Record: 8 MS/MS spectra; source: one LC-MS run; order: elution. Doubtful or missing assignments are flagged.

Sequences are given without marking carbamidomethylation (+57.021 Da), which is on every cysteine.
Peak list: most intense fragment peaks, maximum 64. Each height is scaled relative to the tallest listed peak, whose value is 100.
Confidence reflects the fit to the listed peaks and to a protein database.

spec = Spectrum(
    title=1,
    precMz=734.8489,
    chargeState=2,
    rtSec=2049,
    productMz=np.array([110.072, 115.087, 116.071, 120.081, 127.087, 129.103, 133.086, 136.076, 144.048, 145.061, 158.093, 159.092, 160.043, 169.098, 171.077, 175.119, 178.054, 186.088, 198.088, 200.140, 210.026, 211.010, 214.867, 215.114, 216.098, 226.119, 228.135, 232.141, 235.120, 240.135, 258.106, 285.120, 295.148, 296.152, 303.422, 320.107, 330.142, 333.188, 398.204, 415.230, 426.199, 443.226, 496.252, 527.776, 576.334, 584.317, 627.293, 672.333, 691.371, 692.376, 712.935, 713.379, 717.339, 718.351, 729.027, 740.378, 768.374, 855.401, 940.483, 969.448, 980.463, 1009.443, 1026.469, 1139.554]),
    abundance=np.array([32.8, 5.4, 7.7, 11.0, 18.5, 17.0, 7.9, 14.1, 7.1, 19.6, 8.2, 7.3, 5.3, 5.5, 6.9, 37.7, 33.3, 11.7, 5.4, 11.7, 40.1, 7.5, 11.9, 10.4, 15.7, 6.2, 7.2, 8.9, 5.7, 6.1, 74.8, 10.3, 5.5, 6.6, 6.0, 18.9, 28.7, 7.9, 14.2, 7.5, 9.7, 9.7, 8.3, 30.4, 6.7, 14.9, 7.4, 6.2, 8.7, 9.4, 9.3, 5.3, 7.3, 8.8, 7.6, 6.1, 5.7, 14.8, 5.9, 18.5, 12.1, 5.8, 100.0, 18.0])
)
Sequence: SGANIGNS(fo)LMYTGR
Reliability: 90%
Fragment matches: 175.119 (y1), 232.141 (y2), 333.188 (y3), 496.252 (y4), 627.293 (y5), 740.378 (y6), 855.401 (y7), 969.448 (y8), 1026.469 (y9), 1139.554 (y10), 145.061 (b2), 216.098 (b3), 330.142 (b4), 443.226 (b5), 158.093 (y1-NH3), 215.114 (y2-NH3), 1009.443 (y9-NH3), 198.088 (b3-H2O), 426.199 (b5-NH3), 415.230 (a5), 136.076 (Y immonium)

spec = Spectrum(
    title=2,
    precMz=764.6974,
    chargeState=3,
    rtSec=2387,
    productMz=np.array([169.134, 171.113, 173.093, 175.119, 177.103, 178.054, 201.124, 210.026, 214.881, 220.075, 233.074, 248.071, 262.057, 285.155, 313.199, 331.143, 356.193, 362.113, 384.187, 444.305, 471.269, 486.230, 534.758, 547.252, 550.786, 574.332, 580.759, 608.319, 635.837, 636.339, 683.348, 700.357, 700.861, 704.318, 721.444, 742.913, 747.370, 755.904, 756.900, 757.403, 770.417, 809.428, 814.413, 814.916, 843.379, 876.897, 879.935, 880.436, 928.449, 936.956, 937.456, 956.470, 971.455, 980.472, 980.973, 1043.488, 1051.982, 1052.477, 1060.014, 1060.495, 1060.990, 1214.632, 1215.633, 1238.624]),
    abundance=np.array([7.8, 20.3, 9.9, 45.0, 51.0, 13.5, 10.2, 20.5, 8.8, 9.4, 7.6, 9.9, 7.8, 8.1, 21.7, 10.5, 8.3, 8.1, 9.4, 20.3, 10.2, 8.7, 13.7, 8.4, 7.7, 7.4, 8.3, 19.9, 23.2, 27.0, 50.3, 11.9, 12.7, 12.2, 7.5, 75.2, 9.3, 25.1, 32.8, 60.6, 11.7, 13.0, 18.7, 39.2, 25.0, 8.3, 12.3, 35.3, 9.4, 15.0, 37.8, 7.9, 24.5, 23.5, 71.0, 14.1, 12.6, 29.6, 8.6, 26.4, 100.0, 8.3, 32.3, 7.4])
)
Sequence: AVCSNMDLEGIHQEFDRIR selected as M+2
Reliability: 90%
Not ruled out: AVCSN(deam)MDLEGIHQEFDRIR selected as M+1 [5%]
Fragment matches, assuming the first: 175.119 (y1), 444.305 (y3), 550.786 (y8(2+)), 635.837 (y10(2+)), 700.357 (y11(2+)), 756.900 (y12(2+)), 814.413 (y13(2+)), 879.935 (y14(2+)), 936.956 (y15(2+)), 980.472 (y16(2+)), 1060.495 (y17(2+)), 171.113 (b2), 331.143 (b3), 928.449 (y15-NH3(2+)), 1051.982 (y17-NH3(2+)), 362.113 (int(CSN)), 636.339 (y10(2+) M+1), 700.861 (y11(2+) M+1), 757.403 (y12(2+) M+1), 814.916 (y13(2+) M+1), 880.436 (y14(2+) M+1), 937.456 (y15(2+) M+1), 980.973 (y16(2+) M+1), 1052.477 (y17-NH3(2+) M+1), 1060.990 (y17(2+) M+1)

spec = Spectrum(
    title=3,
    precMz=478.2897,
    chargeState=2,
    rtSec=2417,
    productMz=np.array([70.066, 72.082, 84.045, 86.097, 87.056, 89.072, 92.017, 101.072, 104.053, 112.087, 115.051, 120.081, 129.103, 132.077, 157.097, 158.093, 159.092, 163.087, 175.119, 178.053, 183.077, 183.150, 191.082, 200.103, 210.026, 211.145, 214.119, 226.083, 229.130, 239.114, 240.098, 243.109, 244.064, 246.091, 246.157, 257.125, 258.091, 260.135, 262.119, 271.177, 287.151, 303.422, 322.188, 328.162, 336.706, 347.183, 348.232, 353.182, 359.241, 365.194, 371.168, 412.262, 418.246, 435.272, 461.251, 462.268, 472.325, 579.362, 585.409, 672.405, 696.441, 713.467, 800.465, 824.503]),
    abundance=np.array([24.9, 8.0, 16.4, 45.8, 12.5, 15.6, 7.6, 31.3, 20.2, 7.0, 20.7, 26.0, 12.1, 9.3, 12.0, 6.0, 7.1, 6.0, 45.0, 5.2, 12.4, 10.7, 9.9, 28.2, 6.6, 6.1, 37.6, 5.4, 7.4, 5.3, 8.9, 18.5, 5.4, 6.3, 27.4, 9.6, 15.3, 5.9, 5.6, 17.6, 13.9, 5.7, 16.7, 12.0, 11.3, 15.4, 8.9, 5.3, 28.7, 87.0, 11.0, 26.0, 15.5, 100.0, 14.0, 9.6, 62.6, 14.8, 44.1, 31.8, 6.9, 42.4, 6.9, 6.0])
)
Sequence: (carb)-AQQILIAR
Reliability: 90%
Fragment matches: 175.119 (y1), 246.157 (y2), 359.241 (y3), 472.325 (y4), 585.409 (y5), 713.467 (y6), 115.051 (b1), 243.109 (b2), 371.168 (b3), 158.093 (y1-NH3), 229.130 (y2-NH3), 696.441 (y6-NH3), 824.503 (y7-NH3), 226.083 (b2-NH3), 87.056 (a1), 84.045 (Q-NH3 immonium), 86.097 (L/I immonium), 101.072 (Q immonium), 112.087 (R-NH3 immonium)

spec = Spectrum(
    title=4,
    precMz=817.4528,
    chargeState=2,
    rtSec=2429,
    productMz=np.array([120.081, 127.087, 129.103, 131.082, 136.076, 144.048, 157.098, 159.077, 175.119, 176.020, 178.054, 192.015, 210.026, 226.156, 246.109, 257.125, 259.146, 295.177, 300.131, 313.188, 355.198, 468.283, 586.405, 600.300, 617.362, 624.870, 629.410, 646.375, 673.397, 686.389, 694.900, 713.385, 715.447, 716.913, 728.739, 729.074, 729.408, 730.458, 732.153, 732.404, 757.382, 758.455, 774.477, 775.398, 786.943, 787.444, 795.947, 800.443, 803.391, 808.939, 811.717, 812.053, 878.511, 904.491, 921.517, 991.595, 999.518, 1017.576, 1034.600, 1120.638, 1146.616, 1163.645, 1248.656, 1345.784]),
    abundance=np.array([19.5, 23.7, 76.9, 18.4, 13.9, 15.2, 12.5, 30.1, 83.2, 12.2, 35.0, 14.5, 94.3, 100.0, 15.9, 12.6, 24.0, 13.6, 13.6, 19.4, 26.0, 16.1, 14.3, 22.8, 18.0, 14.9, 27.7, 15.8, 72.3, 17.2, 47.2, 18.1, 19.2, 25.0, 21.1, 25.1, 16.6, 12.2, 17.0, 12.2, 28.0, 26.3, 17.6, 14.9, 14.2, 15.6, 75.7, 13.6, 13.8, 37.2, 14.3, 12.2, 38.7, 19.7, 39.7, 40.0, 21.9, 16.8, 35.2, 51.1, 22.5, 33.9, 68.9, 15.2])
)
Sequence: SASPKELYEALVK(carb)R
Reliability: 65%
Fragment matches: 175.119 (y1), 629.410 (y5), 758.455 (y6), 921.517 (y7), 1034.600 (y8), 1163.645 (y9), 646.375 (y10(2+)), 694.900 (y11(2+)), 159.077 (b2), 246.109 (b3), 600.300 (b6), 713.385 (b7), 904.491 (y7-NH3), 1017.576 (y8-NH3), 1146.616 (y9-NH3), 686.389 (y11-NH3(2+)), 729.408 (y12-H2O(2+)), 131.082 (a2), 808.939 (precursor-NH3(2+)), 295.177 (int(SPK-H2O)), 313.188 (int(SPK)), 355.198 (int(PKE)), 468.283 (int(PKEL)), 136.076 (Y immonium)

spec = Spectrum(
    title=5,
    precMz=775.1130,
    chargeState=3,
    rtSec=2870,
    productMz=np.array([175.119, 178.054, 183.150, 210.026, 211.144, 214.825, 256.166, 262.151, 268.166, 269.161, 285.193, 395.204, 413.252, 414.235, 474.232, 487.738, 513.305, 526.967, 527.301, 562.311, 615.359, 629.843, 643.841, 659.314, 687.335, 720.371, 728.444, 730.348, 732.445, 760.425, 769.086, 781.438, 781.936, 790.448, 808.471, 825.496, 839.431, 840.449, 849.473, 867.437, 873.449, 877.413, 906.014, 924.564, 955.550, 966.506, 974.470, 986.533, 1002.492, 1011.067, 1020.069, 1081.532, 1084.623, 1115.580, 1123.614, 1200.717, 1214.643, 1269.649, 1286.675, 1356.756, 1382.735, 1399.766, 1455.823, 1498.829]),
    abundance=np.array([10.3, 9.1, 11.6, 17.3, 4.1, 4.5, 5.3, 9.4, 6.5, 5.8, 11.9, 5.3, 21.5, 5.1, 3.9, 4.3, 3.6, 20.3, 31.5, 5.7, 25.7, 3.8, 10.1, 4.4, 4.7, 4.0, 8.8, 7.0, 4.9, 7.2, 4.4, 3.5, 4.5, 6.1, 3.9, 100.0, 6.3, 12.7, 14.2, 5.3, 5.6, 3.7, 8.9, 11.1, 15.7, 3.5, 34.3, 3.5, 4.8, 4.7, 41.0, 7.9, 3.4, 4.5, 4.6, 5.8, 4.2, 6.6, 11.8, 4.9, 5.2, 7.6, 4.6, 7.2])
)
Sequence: IK(carb)EVLPREDYIVPIGQAAIR
Reliability: 65%
Not ruled out: (carb)-IKEVLPREDYIVPIGQAAIR [20%]
Fragment matches, assuming the first: 175.119 (y1), 615.359 (y6), 728.444 (y7), 825.496 (y8), 413.252 (y8(2+)), 924.564 (y9), 1200.717 (y11), 849.473 (y15(2+)), 906.014 (y16(2+)), 955.550 (y17(2+)), 1020.069 (y18(2+)), 285.193 (b2), 414.235 (b3), 513.305 (b4), 1123.614 (b9), 562.311 (b9(2+)), 1286.675 (b10), 643.841 (b10(2+)), 1399.766 (b11), 1498.829 (b12), 808.471 (y8-NH3), 1011.067 (y18-H2O(2+)), 268.166 (b2-NH3), 1269.649 (b10-NH3), 1382.735 (b11-NH3), 183.150 (int(LP-CO)), 211.144 (int(LP)), 256.166 (int(AAI))

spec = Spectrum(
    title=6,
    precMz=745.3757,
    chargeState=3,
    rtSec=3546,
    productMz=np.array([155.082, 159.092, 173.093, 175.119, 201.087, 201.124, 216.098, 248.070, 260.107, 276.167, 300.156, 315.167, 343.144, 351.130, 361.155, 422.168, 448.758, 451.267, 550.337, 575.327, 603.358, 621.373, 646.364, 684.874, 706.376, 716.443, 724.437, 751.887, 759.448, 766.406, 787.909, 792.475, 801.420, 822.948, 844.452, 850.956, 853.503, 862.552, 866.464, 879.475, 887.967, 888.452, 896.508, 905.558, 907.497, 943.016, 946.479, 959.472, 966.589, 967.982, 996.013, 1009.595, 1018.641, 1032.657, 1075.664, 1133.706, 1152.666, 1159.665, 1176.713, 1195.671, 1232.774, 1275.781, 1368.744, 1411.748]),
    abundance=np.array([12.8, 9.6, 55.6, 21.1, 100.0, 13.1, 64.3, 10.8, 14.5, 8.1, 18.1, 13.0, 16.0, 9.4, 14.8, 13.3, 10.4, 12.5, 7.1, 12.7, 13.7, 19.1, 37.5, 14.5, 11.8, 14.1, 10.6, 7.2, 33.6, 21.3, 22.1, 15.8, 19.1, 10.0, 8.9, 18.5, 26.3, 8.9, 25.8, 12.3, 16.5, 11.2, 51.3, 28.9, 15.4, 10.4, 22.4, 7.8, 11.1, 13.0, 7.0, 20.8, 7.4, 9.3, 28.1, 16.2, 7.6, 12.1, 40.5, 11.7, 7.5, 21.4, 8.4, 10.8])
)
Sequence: AEVCSLYSEWLHLAQK(carb)TR
Reliability: 90%
Fragment matches: 175.119 (y1), 276.167 (y2), 575.327 (y4), 646.364 (y5), 759.448 (y6), 896.508 (y7), 448.758 (y7(2+)), 1009.595 (y8), 1195.671 (y9), 1411.748 (y11), 706.376 (y11(2+)), 787.909 (y12(2+)), 844.452 (y13(2+)), 887.967 (y14(2+)), 967.982 (y15(2+)), 201.087 (b2), 300.156 (b3), 879.475 (y7-NH3), 959.472 (y15-NH3(2+)), 173.093 (a2), 201.124 (int(SL)), 248.070 (int(CS)), 260.107 (int(VC)), 343.144 (int(CSL-H2O)), 361.155 (int(CSL)), 159.092 (W immonium)

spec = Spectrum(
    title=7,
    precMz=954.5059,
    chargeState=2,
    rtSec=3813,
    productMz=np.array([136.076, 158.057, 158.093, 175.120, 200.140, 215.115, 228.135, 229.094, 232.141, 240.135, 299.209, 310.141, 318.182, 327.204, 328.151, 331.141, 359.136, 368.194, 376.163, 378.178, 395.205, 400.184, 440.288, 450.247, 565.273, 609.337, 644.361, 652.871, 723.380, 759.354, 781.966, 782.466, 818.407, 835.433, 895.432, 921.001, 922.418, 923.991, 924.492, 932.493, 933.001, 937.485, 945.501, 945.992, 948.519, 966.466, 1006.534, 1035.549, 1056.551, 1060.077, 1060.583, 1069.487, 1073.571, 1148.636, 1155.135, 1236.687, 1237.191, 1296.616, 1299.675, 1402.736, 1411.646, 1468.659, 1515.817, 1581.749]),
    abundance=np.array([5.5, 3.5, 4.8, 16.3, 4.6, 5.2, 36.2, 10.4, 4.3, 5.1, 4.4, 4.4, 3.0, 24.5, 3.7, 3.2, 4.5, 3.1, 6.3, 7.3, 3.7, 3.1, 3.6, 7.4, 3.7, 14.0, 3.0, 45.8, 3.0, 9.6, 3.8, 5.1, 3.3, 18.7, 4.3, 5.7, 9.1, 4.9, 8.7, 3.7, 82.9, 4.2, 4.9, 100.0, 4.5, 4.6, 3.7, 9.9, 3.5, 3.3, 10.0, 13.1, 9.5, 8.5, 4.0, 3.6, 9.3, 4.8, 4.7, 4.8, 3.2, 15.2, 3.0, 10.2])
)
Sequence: (carb)-NAFLDRLSLPETIYGR
Reliability: 90%
Fragment matches: 175.120 (y1), 232.141 (y2), 395.205 (y3), 609.337 (y5), 835.433 (y7), 948.519 (y8), 1035.549 (y9), 1148.636 (y10), 652.871 (y11(2+)), 158.057 (b1), 229.094 (b2), 376.163 (b3), 1073.571 (b9), 1299.675 (b11), 158.093 (y1-NH3), 215.115 (y2-NH3), 378.178 (y3-NH3), 818.407 (y7-NH3), 644.361 (y11-NH3(2+)), 1402.736 (y12-NH3), 1515.817 (y13-NH3), 359.136 (b3-NH3), 1056.551 (b9-NH3), 945.501 (precursor-H2O(2+)), 945.992 (precursor-NH3(2+)), 310.141 (int(PET-H2O)), 328.151 (int(PET)), 136.076 (Y immonium)

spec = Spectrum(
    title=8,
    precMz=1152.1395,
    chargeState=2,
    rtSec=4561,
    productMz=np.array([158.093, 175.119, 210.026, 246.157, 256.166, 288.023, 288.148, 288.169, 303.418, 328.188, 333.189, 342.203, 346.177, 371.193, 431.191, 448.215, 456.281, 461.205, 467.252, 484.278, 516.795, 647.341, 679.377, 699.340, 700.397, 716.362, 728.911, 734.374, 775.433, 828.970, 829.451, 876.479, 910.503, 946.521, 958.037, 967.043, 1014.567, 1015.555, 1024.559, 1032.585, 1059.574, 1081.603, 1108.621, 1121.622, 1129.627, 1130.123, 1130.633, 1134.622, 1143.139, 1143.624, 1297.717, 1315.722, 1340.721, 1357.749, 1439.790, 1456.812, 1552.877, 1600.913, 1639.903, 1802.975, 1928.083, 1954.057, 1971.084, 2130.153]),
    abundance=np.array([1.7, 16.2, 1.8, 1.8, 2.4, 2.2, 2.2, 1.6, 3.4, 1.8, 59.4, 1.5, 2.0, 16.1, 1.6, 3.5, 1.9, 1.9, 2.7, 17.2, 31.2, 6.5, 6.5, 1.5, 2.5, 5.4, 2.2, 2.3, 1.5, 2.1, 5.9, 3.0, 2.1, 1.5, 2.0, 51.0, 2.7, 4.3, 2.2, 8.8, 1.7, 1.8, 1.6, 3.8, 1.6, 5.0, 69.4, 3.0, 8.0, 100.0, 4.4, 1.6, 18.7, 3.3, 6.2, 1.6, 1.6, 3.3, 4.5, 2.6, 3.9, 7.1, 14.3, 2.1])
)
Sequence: (carb)-VIDLYSIVPIDRTTLLDSAR
Reliability: 85%
Fragment matches: 175.119 (y1), 246.157 (y2), 333.189 (y3), 448.215 (y4), 775.433 (y7), 876.479 (y8), 1032.585 (y9), 1357.749 (y12), 679.377 (y12(2+)), 1456.812 (y13), 728.911 (y13(2+)), 828.970 (y15(2+)), 910.503 (y16(2+)), 967.043 (y17(2+)), 1024.559 (y18(2+)), 256.166 (b2), 371.193 (b3), 484.278 (b4), 647.341 (b5), 734.374 (b6), 946.521 (b8), 1971.084 (b17), 158.093 (y1-NH3), 431.191 (y4-NH3), 1014.567 (y9-H2O), 1015.555 (y9-NH3), 1340.721 (y12-NH3), 1439.790 (y13-NH3), 1552.877 (y14-NH3), 1639.903 (y15-NH3), 1802.975 (y16-NH3), 958.037 (y17-H2O(2+)), 716.362 (b6-H2O), 829.451 (b7-H2O), 1954.057 (b17-NH3), 456.281 (a4), 1143.139 (precursor-H2O(2+)), 1143.624 (precursor-NH3(2+)), 342.203 (int(IDL))

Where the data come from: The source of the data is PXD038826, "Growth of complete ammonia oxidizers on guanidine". This one is from Candidatus Nitrospira inopinata. Cleaved with trypsin. Spectra were acquired by HCD fragmentation; the instrument was Q Exactive HF.